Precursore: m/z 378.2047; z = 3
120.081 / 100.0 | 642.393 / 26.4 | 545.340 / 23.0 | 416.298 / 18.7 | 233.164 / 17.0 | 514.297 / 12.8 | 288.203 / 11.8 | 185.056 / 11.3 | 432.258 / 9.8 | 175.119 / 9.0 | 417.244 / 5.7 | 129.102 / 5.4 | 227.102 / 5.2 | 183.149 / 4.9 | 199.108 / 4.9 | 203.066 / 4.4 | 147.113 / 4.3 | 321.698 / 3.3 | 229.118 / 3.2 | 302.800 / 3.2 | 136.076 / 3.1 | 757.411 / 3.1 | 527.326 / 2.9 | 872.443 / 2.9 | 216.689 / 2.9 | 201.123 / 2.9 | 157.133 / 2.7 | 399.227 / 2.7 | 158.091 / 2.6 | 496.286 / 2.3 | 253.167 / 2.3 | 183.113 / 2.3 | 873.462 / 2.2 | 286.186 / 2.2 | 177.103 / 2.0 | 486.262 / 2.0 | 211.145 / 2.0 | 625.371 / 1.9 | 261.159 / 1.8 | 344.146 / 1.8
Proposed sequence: FIDDPELRK
Confidence: secure
Error: -0.1 ppm
Backbone bonds with an ion: 5 of 8
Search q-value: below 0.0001
Protein's organism: Proteus mirabilis
Observed mass: 1131.592 Da
Order not shown by the fragments: F1-I2, L7-R8
Interpreted peaks:
120.081 / 100.0 <imm(F)> | 642.393 / 26.4 <y5> | 545.340 / 23.0 <y4> | 416.298 / 18.7 <y3> | 233.164 / 17.0 <a2> | 514.297 / 12.8 <unknown> | 288.203 / 11.8 <unknown> | 185.056 / 11.3 <unknown> | 432.258 / 9.8 <unknown> | 175.119 / 9.0 <unknown> | 417.244 / 5.7 <unknown> | 129.102 / 5.4 <y1-H2O> | 227.102 / 5.2 <int. PE> | 183.149 / 4.9 <unknown> | 199.108 / 4.9 <int. PE-CO> | 203.066 / 4.4 <unknown> | 147.113 / 4.3 <y1> | 321.698 / 3.3 <y5++> | 229.118 / 3.2 <int. ID> | 302.800 / 3.2 <unknown> | 136.076 / 3.1 <unknown> | 757.411 / 3.1 <unknown> | 527.326 / 2.9 <y4-H2O> | 872.443 / 2.9 <y7> | 216.689 / 2.9 <unknown> | 201.123 / 2.9 <int. ID-CO> | 157.133 / 2.7 <unknown> | 399.227 / 2.7 <unknown> | 158.091 / 2.6 <unknown> | 496.286 / 2.3 <int. PELR> | 253.167 / 2.3 <unknown> | 183.113 / 2.3 <unknown> | 873.462 / 2.2 <unknown> | 286.186 / 2.2 <y2-NH3> | 177.103 / 2.0 <unknown> | 486.262 / 2.0 <unknown> | 211.145 / 2.0 <unknown> | 625.371 / 1.9 <y5-NH3> | 261.159 / 1.8 <b2> | 344.146 / 1.8 <int. IDD>

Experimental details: The study covers Candida albicans and Proteus mirabilis HI4320. Digested with trypsin. The mass spectrometer used for acquisition was Q Exactive HF.